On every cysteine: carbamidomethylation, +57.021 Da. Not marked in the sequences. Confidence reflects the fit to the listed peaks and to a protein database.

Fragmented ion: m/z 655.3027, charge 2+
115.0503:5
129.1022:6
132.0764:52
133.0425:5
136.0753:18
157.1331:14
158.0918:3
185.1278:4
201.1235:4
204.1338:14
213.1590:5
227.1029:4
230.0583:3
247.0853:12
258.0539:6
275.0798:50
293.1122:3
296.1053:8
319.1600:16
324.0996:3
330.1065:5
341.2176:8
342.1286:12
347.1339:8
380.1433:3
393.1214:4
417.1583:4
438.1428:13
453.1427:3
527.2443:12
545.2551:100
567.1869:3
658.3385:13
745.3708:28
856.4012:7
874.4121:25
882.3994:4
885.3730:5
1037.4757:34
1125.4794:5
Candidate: AINENTEESFR
Estimated confidence: 0.60
Precursor neutral mass: 1308.591 Da
Explained peaks: 157.1331 = a2, 1125.4794 = y9, 185.1278 = b2, 882.3994 = y7, 158.0918 = y1-17
Likely co-fragmented peptide: NCYESLPEDGK (2+), giving 204.1338 = y2, 275.0798 = b2, 319.1600 = y3, 438.1428 = b3, 545.2551 = y5, 567.1869 = b4, 658.3385 = y6, 745.3708 = y7, 874.4121 = y8, 1037.4757 = y9

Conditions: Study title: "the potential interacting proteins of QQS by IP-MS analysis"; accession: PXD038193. The origin of the sample is Arabidopsis thaliana. Experimental condition: material: anthers; time: flower stage 12-15; genotype: QQS overexpression (35S:QQS-GFP); extract: anti-GFP immunoprecipitation. Proteolytic enzyme: trypsin. MS instrument: LTQ | fragmentation: HCD.